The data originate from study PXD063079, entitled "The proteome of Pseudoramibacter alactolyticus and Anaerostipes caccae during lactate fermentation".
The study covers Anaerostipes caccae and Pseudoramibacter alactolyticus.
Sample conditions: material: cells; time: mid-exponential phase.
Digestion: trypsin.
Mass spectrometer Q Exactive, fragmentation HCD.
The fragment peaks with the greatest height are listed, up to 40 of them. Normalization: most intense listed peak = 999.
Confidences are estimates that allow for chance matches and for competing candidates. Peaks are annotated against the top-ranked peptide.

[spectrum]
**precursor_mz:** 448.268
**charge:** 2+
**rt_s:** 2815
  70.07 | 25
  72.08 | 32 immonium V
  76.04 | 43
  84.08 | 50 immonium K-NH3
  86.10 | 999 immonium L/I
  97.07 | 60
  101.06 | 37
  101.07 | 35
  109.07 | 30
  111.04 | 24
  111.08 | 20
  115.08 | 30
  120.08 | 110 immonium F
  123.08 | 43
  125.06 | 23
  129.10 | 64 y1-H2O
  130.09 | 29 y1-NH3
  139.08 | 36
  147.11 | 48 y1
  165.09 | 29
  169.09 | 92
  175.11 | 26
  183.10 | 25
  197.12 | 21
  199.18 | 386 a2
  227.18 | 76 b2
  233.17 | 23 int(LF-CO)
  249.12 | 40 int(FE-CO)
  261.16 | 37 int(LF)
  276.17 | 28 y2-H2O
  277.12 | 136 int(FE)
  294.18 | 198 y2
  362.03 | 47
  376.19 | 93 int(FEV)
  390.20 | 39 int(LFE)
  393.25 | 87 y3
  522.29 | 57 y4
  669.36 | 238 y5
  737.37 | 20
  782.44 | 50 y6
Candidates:
- LLFEVFK	0.99
Modified residues: none | Share of listed intensity explained: 81% | Bonds covered: 6 of 6 | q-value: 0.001 | Protein's organism: Anaerostipes caccae | Stretches of unproven order: none